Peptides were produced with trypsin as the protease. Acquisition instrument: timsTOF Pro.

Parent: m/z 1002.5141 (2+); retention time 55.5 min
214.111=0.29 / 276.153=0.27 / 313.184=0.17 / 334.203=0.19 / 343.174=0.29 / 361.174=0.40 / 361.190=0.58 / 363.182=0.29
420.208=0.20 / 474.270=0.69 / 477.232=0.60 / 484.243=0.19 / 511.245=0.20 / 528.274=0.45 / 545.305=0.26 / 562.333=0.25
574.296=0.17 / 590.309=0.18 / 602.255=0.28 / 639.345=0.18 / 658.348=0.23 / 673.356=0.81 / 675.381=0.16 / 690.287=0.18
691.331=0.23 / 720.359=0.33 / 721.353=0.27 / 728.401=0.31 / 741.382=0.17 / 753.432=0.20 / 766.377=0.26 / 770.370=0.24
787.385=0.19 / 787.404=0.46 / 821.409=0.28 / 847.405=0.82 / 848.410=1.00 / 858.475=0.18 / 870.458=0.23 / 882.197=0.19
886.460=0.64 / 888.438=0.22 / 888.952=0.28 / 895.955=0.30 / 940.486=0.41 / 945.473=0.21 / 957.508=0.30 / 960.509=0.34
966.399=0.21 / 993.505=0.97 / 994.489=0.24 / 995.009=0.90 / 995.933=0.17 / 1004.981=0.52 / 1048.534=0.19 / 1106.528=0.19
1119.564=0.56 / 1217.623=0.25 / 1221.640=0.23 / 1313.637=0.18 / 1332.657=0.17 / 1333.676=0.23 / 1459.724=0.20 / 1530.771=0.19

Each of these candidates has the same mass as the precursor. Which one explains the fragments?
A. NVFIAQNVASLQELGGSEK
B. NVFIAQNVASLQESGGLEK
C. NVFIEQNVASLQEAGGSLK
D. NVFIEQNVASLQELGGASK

The peptide is NVFIAQNVASLQELGGSEK (A). Matches among the b and y ions: 17 for A, 14 for B, 4 for C and 4 for D.

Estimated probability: 99%
Fragment ions: y_2 276.153, y_3 363.182, y_4 420.208, y_5 477.232, y_6 590.309, y_8 847.405, y_9 960.509, y_12 1217.623, y_14 1459.724, y_15 1530.771, y_17 2+ 895.955, b_3 361.190, b_4 474.270, b_5 545.305, b_6 673.356, b_7 787.404, b_8 886.460, b_9 957.508, y_13-H2O 1313.637, y_14-H2O 2+ 721.353, b_3-H2O 343.174, b_5-NH3 528.274, b_7-NH3 770.370, b_9-NH3 940.486, a_8 858.475, precursor-H2O 2+ 993.505, internal IAQ 313.184